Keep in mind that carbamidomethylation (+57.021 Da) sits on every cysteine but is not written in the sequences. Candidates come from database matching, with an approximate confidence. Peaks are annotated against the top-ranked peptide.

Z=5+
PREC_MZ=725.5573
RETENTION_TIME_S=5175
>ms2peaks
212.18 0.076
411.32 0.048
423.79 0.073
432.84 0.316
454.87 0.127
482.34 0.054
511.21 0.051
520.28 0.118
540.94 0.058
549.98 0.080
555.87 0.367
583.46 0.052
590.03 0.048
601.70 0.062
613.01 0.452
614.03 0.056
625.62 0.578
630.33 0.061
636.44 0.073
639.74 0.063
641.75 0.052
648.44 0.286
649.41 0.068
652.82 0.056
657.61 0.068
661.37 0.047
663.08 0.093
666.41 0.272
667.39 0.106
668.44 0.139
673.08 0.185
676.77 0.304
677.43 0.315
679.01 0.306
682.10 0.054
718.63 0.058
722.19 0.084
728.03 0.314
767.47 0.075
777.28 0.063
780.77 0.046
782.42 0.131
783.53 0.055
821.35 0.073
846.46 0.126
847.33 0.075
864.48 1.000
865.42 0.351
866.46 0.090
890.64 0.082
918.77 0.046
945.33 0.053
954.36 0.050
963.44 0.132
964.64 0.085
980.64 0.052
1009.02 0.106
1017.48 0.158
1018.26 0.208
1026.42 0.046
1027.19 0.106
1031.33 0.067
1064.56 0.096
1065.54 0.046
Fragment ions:
m/z 411.32: b7++
m/z 432.84: y8++
m/z 454.87: b8++
m/z 482.34: y9++
m/z 520.28: b9++ or b4-H2O
m/z 555.87: b10++
m/z 583.46: y11++
m/z 613.01: b11++ or b18+++
m/z 648.44: b12++ or y6-H2O
m/z 666.41: y6
m/z 667.39: y6 M+1
m/z 676.77: b13++
m/z 722.19: precursor-H2O^5
m/z 767.47: y7
m/z 782.42: b15++
m/z 821.35: b7
m/z 846.46: y8-H2O
m/z 847.33: y8-H2O M+1
m/z 864.48: y8
m/z 865.42: y8 M+1
m/z 890.64: b17++
m/z 963.44: y9
m/z 964.64: y9 M+1
m/z 980.64: y18++
m/z 1017.48: b20-H2O++
m/z 1026.42: b20++
m/z 1064.56: y10
m/z 1065.54: y10 M+1
Interpretation: HDREGLLSMANAGPNTN[+0.9840]GSQFFITTVPTPHLDGK (90%)
Modified residues: deamidation on N17; Molecular formula: C157H243N45O52S; Precursor mass error: +0.7 ppm; Share of listed intensity explained: 57%; Backbone bonds with an ion: 14 of 33; Source protein: Peptidyl-prolyl cis-trans isomerase D (Ppid, Q9CR16); Location: 112-145

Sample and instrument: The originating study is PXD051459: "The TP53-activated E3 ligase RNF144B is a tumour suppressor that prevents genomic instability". The material is from Mus musculus. Sample details: material: oncogene-expressing (E1A, HRas G12V) mouse embryonic fibroblasts; genotype: control shRNA (Renilla); medium: DMEM with 10% FBS. The protease here was trypsin. Precursors were fragmented using HCD; instrument: Orbitrap Eclipse. Low-resolution MS/MS; allow 0.5 m/z on fragment masses.